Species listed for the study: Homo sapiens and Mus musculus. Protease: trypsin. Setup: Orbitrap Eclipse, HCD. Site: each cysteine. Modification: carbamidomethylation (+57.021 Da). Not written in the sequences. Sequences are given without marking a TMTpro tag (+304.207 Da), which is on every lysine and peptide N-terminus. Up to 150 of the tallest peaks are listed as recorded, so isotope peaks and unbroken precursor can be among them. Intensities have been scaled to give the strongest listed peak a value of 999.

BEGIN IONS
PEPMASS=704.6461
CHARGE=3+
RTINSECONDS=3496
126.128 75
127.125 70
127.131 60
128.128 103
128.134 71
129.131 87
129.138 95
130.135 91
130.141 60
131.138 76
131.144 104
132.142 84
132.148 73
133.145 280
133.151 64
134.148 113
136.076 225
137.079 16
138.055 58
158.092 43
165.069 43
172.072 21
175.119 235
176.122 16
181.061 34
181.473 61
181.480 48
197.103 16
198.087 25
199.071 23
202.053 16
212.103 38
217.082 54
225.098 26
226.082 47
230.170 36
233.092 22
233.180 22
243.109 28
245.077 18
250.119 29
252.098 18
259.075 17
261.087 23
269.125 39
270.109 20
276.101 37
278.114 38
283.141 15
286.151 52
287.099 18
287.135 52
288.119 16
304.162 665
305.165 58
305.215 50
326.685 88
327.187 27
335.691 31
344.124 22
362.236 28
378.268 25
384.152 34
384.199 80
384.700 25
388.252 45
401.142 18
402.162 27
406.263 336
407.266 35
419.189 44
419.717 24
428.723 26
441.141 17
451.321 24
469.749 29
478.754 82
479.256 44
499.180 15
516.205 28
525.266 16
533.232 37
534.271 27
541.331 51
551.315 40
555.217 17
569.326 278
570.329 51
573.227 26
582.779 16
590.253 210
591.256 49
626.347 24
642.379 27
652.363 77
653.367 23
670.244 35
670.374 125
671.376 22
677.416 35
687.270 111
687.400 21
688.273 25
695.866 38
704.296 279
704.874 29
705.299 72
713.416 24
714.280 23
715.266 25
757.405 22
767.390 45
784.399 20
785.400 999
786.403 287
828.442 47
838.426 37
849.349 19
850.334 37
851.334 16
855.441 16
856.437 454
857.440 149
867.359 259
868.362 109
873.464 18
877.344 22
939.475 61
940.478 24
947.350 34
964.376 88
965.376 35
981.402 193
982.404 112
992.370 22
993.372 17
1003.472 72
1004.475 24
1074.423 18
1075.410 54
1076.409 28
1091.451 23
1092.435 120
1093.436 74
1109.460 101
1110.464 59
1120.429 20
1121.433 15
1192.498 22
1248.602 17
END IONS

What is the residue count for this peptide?
Residue count: 15.

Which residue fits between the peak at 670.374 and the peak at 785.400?
The interval measures 115.026 and matches aspartate (D), residue mass 115.027.

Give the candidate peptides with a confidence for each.
TYTDAM[+15.9949]QNYNGNDER
Reliability: 0.99

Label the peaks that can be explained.
175.119 y1 | 304.162 y2 | 419.189 y3 | 533.232 y4 | 590.253 y5 | 867.359 y7 | 981.402 y8 | 1109.460 y9 | 406.263 b1 | 569.326 b2 | 670.374 b3 | 785.400 b4 | 856.437 b5 | 1003.472 b6 | 158.092 y1-NH3 | 286.151 y2-H2O | 287.135 y2-NH3 | 402.162 y3-NH3 | 516.205 y4-NH3 | 573.227 y5-NH3 | 687.270 y6-NH3 | 849.349 y7-H2O | 850.334 y7-NH3 | 964.376 y8-NH3 | 1091.451 y9-H2O | 1092.435 y9-NH3 | 1192.498 y10-CH4SO | 551.315 b2-H2O | 652.363 b3-H2O | 767.390 b4-H2O | 838.426 b5-H2O | 939.475 b6-CH4SO | 378.268 a1 | 541.331 a2 | 642.379 a3 | 757.405 a4 | 828.442 a5 | 172.072 internal-NG | 199.071 internal-TD-H2O | 217.082 internal-TD | 243.109 internal-QN | 245.077 internal-DE | 250.119 internal-NY-CO | 270.109 internal-TDA-H2O | 276.101 internal-M[+15.9949]Q | 278.114 internal-NY | 287.099 internal-GND | 288.119 internal-TDA | 401.142 internal-NGND | 136.076 Y immonium | 305.215 whole tag | 126.128 tag reporter | 127.125 tag reporter | 127.131 tag reporter | 128.128 tag reporter | 128.134 tag reporter | 129.131 tag reporter | 129.138 tag reporter | 130.135 tag reporter | 130.141 tag reporter | 131.138 tag reporter | 131.144 tag reporter | 132.142 tag reporter | 132.148 tag reporter | 133.145 tag reporter | 133.151 tag reporter | 134.148 tag reporter | 137.079 Y immonium isotope | 176.122 y1 isotope | 305.165 y2 isotope | 407.266 b1 isotope | 570.329 b2 isotope | 591.256 y5 isotope | 653.367 b3-H2O isotope | 671.376 b3 isotope | 688.273 y6-NH3 isotope | 786.403 b4 isotope | 851.334 y7-NH3 isotope | 857.440 b5 isotope | 868.362 y7 isotope | 940.478 b6-CH4SO isotope | 965.376 y8-NH3 isotope | 982.404 y8 isotope | 1004.475 b6 isotope | 1093.436 y9-NH3 isotope | 1110.464 y9 isotope